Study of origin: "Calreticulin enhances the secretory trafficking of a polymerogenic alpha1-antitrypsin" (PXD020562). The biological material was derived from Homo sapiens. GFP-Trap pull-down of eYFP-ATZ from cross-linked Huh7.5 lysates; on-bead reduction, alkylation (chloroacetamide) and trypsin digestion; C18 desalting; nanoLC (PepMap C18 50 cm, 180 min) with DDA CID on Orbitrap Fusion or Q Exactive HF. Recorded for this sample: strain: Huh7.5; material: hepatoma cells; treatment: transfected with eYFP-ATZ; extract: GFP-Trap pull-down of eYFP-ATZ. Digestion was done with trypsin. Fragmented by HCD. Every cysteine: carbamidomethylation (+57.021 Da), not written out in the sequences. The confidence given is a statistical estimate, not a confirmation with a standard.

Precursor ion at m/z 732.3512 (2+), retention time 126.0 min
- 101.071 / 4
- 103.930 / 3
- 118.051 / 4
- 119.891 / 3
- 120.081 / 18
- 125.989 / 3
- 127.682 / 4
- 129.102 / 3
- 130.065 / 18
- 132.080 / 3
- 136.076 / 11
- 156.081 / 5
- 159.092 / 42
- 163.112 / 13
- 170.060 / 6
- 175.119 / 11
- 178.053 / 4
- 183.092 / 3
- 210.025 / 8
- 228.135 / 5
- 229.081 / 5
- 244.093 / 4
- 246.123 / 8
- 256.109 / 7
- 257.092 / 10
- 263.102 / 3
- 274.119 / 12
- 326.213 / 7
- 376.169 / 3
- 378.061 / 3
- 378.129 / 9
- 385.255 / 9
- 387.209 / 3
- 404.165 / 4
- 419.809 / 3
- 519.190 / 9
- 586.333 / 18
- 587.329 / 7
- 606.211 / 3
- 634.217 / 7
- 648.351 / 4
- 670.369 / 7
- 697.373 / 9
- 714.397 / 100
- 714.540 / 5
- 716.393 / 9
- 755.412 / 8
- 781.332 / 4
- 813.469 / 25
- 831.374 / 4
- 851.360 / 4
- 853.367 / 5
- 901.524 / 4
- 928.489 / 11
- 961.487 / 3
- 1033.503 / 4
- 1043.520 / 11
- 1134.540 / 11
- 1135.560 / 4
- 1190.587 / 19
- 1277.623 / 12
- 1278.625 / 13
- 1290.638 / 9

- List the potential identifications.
  WSFDDVPMTPLR (99%)

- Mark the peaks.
  175.12 [y1], 385.26 [y3], 714.40 [y6], 813.47 [y7], 928.49 [y8], 1043.52 [y9], 1190.59 [y10], 1277.62 [y11], 274.12 [b2], 697.37 [y6-NH3], 256.11 [b2-H2O], 246.12 [a2], 263.10 [internal FD], 378.13 [internal FDD], 120.08 [imm(F)], 159.09 [imm(W)], 1278.63 [y11 M+1]

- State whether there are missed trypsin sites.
  No missed cleavages.

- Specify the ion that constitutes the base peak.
  For m/z 714.397, the assignment is y6: the last 6 residues (PMTPLR), charge 1+.